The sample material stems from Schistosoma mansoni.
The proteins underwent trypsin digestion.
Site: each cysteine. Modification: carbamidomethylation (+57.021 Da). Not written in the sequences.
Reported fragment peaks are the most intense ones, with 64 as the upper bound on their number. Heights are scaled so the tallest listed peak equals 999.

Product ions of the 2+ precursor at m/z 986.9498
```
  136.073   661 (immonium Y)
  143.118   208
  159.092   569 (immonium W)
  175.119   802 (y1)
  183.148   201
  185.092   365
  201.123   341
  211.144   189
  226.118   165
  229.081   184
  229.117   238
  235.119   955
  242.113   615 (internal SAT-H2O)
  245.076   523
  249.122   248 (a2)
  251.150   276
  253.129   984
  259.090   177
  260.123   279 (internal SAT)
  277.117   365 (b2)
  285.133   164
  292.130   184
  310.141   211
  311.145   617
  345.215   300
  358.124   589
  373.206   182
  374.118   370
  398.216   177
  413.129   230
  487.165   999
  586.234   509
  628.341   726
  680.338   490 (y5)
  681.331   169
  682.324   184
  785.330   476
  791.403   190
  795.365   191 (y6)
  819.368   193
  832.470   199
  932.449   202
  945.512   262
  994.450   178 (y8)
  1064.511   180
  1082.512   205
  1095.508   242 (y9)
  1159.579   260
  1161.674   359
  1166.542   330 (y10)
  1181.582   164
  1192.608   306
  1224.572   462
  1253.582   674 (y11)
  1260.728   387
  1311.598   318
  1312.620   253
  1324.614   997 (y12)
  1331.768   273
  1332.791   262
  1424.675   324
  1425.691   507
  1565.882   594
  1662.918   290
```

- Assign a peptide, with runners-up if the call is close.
  FEWSVASATAQDYLNDR
Match confidence: probable
Other possibilities: none found

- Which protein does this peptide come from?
  26S proteasome non-ATPase regulatory subunit 13 (C4QP66), residues 3 to 19 (other genes whose proteins hold it: 1).

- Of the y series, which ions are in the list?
  y1, y5, y6, y8, y9, y10, y11 and y12.